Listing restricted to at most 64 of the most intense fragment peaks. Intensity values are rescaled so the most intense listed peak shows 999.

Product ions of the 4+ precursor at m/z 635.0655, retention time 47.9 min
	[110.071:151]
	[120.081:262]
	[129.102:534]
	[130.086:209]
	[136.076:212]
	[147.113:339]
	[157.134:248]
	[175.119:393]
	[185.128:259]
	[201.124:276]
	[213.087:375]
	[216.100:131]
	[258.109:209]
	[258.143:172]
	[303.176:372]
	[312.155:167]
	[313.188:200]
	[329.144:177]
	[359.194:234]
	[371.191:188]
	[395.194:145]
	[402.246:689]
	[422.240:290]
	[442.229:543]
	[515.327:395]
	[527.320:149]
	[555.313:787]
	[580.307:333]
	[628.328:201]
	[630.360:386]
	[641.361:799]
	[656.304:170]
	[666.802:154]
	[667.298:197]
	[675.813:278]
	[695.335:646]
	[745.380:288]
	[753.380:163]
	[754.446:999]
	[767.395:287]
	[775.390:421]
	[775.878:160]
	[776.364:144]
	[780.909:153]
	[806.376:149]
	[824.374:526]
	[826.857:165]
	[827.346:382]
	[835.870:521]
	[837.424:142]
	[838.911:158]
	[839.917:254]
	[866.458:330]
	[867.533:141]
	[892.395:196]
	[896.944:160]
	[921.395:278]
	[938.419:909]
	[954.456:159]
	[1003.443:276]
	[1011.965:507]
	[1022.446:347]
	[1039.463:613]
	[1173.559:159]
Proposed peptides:
* LREIELLCQEHGQENDDLVQR	high
Modified residues: none; Elemental formula: C105H173N33O38S; Calculated monoisotopic mass: 2536.2340 Da; Share of listed intensity explained: 39%; Bond coverage: 12 of 20
Interpreted peaks: y1 (175.119); y2 (303.176); y3 (402.246); y4 (515.327); y5 (630.360); y6 (745.380); y10 (1173.559); y14^2 (835.870); y15^2 (892.395); b5 (641.361); b6 (754.446); b7 (867.533); b13^2 (775.390); b14^2 (839.917); b15^2 (896.944); b16^2 (954.456); b17^2 (1011.965); y14-H2O^2 (826.857); y14-NH3^2 (827.346); b17-NH3^2 (1003.443); immonium H (110.071)

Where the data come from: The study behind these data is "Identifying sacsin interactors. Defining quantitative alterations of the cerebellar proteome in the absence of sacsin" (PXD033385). The study's record names Homo sapiens and Mus musculus. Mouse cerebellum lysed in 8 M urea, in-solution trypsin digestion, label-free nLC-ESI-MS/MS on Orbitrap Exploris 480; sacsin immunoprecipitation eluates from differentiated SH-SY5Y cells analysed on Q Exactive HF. Proteins were proteolysed with trypsin. How were the ions fragmented? By HCD.